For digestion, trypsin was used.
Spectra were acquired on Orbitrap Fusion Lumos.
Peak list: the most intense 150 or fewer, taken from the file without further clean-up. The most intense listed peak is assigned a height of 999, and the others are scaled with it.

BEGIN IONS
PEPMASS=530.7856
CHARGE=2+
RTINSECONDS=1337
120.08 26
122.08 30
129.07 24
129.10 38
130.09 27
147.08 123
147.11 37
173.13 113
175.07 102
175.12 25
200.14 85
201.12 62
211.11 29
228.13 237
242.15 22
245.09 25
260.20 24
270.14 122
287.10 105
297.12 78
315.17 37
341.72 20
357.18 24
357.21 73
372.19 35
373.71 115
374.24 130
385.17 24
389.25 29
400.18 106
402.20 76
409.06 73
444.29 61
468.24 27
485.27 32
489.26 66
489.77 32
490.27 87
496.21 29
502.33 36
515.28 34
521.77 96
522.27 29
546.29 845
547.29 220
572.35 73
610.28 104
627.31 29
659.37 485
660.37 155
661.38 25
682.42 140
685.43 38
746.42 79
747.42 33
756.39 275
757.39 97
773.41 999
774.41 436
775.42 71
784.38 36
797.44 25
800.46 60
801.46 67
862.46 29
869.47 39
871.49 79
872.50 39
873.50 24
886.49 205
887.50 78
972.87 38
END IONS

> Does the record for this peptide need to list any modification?
Nope.

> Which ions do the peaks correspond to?
  147.11 y1 +K
  260.20 y2 +L
  374.24 y3 +N
  489.26 y4 +D
  546.29 y5 +G
  659.37 y6 +L
  773.41 y7 +N
  886.49 y8 +I
  175.07 b2 +SS
  402.20 b4 +IN
  515.28 b5 +L
  129.10 y1-18
  130.09 y1-17
  357.21 y3-17
  756.39 y7-17
  869.47 y8-17
  270.14 b3-18
  385.17 b4-17
  147.08 a2
  173.13 int SI-28
  200.14 int IN-28
  201.12 int SI
  228.13 int IN
  287.10 int GDN
  315.17 int SIN
  400.18 int NLGD
  547.29 y5 13C
  660.37 y6 13C
  661.38 y6 13C2
  757.39 y7-17 13C
  774.41 y7 13C
  775.42 y7 13C2
  887.50 y8 13C

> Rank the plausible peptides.
SSINLGDNLK
Confidence in the match: 0.99